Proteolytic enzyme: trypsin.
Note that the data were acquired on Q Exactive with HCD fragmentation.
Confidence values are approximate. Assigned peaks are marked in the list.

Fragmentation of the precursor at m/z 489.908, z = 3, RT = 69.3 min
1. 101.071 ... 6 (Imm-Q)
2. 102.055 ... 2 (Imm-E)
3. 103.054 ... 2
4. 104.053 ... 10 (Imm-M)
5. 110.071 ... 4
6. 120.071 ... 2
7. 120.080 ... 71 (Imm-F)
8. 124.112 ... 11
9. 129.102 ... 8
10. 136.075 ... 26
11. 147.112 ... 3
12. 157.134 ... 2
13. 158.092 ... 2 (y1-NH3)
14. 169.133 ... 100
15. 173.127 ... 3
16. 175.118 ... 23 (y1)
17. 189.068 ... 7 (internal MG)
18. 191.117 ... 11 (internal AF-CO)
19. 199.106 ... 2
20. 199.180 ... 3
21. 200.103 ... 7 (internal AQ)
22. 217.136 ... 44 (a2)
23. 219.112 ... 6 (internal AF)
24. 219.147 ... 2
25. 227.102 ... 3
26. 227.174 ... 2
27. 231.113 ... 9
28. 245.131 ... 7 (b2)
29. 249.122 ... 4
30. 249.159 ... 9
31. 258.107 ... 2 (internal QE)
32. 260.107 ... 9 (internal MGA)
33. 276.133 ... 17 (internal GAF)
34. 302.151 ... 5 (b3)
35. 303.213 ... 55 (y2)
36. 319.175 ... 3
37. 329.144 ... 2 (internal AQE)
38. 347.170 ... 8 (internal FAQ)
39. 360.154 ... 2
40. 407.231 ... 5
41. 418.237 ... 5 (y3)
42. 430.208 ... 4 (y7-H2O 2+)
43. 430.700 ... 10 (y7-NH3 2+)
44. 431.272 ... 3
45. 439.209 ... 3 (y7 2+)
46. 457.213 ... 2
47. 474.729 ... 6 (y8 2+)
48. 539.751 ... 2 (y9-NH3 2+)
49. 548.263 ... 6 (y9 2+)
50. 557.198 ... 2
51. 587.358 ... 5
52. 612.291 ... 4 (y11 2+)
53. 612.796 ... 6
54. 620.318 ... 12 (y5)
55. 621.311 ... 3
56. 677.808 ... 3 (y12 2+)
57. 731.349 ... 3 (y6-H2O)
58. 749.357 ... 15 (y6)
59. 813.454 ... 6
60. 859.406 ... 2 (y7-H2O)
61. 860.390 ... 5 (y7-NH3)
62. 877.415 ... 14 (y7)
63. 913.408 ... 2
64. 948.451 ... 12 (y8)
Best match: LMGAFAQEMADKR
Probability correct: 0.99
Theoretical neutral mass: 1466.7010 Da
Matched intensity: 63%
Bonds covered: 11 of 12
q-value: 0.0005
Order taken from the database: M9-A10